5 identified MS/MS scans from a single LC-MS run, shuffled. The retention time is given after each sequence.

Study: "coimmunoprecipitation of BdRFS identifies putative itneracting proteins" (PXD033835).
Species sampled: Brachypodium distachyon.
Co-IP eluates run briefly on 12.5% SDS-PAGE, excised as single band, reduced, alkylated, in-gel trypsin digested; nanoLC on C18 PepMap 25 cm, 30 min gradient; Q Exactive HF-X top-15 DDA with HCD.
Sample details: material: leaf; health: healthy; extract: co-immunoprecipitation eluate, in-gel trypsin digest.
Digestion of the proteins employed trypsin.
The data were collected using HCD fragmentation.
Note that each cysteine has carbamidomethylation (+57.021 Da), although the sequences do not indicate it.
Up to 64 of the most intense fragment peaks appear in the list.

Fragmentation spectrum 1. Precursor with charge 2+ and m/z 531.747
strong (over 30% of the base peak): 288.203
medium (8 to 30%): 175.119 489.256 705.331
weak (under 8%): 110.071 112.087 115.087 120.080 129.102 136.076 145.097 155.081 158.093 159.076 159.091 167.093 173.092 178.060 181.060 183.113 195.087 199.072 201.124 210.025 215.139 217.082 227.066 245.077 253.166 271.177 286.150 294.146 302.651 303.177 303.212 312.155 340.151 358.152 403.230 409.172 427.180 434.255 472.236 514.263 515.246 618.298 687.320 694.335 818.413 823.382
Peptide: EDLSEWQR
Confidence: 0.99
Also possible: none close
Assigned peaks: 112.087 (imm(R-NH3)), 158.093 (y1-NH3), 159.091 (imm(W)), 175.119 (y1), 217.082 (a2), 227.066 (b2-H2O), 245.077 (b2), 286.150 (y2-NH3), 303.177 (y2), 340.151 (b3-H2O), 427.180 (b4-H2O), 489.256 (y3), 618.298 (y4), 687.320 (y5-H2O), 705.331 (y5), 818.413 (y6)
Eluted at 12.4 min

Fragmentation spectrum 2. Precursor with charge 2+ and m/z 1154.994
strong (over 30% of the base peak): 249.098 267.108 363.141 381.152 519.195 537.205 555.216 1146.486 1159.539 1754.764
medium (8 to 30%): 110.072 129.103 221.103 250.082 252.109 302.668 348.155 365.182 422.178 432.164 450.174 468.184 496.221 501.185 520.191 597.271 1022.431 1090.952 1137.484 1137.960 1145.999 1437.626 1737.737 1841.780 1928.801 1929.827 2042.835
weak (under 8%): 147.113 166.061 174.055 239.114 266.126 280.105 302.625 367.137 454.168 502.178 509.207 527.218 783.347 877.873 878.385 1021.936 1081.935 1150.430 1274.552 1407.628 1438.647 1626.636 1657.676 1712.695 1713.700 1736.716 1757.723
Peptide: EHNSSPGYYDGRYWTMW(+31.99)K
Confidence: 0.90
Also possible: none close
Assigned peaks: 110.072 (imm(H)), 129.103 (y1-H2O), 147.113 (y1), 239.114 (a2), 249.098 (b2-H2O), 252.109 (HN internal), 267.108 (b2), 348.155 (y2-NH3), 363.141 (b3-H2O), 365.182 (y2), 381.152 (b3), 450.174 (b4-H2O), 468.184 (b4), 496.221 (y3), 509.207 (b9-H2O^2+), 527.218 (a5), 537.205 (b5-H2O), 555.216 (b5), 597.271 (y4), 783.347 (y5), 877.873 (y13^2+), 1021.936 (y16^2+), 1022.431 (y16^2+ 13C), 1081.935 (b17^2+), 1145.999 (precursor-H2O^2+), 1146.486 (precursor-NH3^2+), 1150.430 (b10), 1159.539 (y8), 1274.552 (y9), 1437.626 (y10), 1712.695 (b14), 1713.700 (b14 13C), 1737.737 (y13-NH3), 1754.764 (y13), 1841.780 (y14), 1928.801 (y15), 2042.835 (y16)
Eluted at 19.4 min

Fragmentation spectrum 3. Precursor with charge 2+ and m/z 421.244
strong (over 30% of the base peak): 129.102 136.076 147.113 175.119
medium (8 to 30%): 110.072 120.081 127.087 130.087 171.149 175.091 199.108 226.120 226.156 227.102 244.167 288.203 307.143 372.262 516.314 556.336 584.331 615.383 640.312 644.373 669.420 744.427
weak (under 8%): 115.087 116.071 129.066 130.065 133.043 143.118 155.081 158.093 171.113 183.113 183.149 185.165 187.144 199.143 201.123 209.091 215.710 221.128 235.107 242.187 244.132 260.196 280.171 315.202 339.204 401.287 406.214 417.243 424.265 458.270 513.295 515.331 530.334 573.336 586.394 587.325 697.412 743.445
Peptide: PEVVLER
Confidence: 0.98
Also possible: none close
Assigned peaks: 158.093 (y1-NH3), 175.119 (y1), 199.108 (a2), 209.091 (b2-H2O), 227.102 (b2), 417.243 (y3), 516.314 (y4), 615.383 (y5), 744.427 (y6)
Eluted at 8.9 min

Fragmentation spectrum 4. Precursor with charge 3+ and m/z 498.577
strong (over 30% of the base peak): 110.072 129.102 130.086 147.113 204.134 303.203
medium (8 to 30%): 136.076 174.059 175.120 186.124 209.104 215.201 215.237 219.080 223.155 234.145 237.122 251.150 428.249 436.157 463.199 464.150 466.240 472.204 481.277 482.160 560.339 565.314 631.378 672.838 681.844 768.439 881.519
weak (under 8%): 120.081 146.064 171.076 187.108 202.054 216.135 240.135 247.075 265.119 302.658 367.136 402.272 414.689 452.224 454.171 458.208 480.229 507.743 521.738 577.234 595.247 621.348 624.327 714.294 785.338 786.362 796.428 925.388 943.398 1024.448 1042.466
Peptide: MS(+27.99)GGDHIHAGTVVGK
Confidence: 0.85
Also possible: none close
Assigned peaks: 110.072 (imm(H)), 129.102 (y1-H2O), 130.086 (y1-NH3), 147.113 (y1), 186.124 (y2-H2O), 187.108 (y2-NH3), 204.134 (y2), 209.104 (HA internal), 219.080 (a2), 223.155 (HI-CO internal), 247.075 (b2), 251.150 (HI internal), 303.203 (y3), 367.136 (GGDH internal), 402.272 (y4), 560.339 (y6), 624.327 (y13^2+), 631.378 (y7), 672.838 (y14-H2O^2+), 681.844 (y14^2+), 768.439 (y8), 881.519 (y9)
Eluted at 5.8 min

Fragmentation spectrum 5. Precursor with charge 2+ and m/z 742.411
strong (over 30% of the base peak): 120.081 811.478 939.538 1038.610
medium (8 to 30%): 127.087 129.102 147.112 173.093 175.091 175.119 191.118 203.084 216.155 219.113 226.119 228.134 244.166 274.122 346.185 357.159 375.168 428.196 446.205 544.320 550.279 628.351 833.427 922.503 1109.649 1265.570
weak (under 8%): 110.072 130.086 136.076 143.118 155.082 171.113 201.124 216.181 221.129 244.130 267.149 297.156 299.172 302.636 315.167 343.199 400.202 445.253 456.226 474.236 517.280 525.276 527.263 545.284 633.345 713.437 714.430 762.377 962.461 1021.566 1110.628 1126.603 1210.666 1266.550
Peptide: AMATAVQPAVVVGGGR
Confidence: 0.99
Also possible: none close
Assigned peaks: 143.118 (AV-CO internal), 155.082 (AT-H2O internal), 171.113 (AV internal), 173.093 (AT internal), 175.091 (a2), 175.119 (y1), 203.084 (b2), 226.119 (QP internal), 228.134 (VQ internal), 244.130 (ATA internal), 274.122 (b3), 297.156 (QPA internal), 299.172 (AVQ internal), 343.199 (ATAV internal), 346.185 (y4), 357.159 (b4-H2O), 375.168 (b4), 428.196 (b5-H2O), 445.253 (y5), 446.205 (b5), 517.280 (a6), 527.263 (b6-H2O), 544.320 (y6), 545.284 (b6), 714.430 (y8), 811.478 (y9), 922.503 (y10-NH3), 939.538 (y10), 1021.566 (b11-H2O), 1038.610 (y11), 1109.649 (y12)
Eluted at 17.3 min